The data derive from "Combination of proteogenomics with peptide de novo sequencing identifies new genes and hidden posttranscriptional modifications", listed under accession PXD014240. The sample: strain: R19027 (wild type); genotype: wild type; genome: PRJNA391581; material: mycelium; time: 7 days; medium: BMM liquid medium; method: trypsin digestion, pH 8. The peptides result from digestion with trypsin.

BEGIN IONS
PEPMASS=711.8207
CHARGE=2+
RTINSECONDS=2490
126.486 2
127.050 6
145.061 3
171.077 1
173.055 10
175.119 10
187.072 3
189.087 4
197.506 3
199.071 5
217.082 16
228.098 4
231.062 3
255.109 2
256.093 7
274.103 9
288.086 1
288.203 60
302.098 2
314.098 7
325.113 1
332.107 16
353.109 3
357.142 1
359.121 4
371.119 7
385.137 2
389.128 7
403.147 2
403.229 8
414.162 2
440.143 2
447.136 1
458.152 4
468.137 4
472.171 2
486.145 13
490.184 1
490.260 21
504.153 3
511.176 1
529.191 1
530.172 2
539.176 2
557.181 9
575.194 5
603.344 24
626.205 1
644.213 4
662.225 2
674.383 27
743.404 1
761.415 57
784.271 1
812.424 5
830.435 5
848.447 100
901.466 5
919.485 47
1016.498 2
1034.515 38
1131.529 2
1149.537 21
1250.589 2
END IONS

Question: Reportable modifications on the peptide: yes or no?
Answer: The answer is no.

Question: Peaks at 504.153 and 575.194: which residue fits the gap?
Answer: gap=71.041; residue=alanine (A); residue mass=71.037

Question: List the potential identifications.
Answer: GDTDDASSALSDLR
ID confidence: almost certain

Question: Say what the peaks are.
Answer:
* 175.12 = y(1)
* 288.20 = y(2)
* 403.23 = y(3)
* 490.26 = y(4)
* 603.34 = y(5)
* 674.38 = y(6)
* 761.42 = y(7)
* 848.45 = y(8)
* 919.49 = y(9)
* 1034.52 = y(10)
* 1149.54 = y(11)
* 1250.59 = y(12)
* 173.06 = b(2)
* 274.10 = b(3)
* 389.13 = b(4)
* 504.15 = b(5)
* 575.19 = b(6)
* 662.23 = b(7)
* 743.40 = y(7)-H2O
* 830.44 = y(8)-H2O
* 901.47 = y(9)-H2O
* 1016.50 = y(10)-H2O
* 1131.53 = y(11)-H2O
* 256.09 = b(3)-H2O
* 371.12 = b(4)-H2O
* 486.15 = b(5)-H2O
* 557.18 = b(6)-H2O
* 644.21 = b(7)-H2O
* 145.06 = a(2)
* 187.07 = int(DA)
* 189.09 = int(DT-CO)
* 199.07 = int(DT-H2O)
* 217.08 = int(DT)
* 231.06 = int(DD)
* 302.10 = int(DDA)
* 314.10 = int(DTD-H2O)
* 332.11 = int(DTD)
* 403.15 = int(TDDA)
* 447.14 = int(DTDD)

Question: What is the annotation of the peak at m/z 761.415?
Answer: That's y(7) at m/z 761.415, in other words the last 7 residues (SALSDLR), charge 1+.

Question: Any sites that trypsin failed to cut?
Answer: None were missed.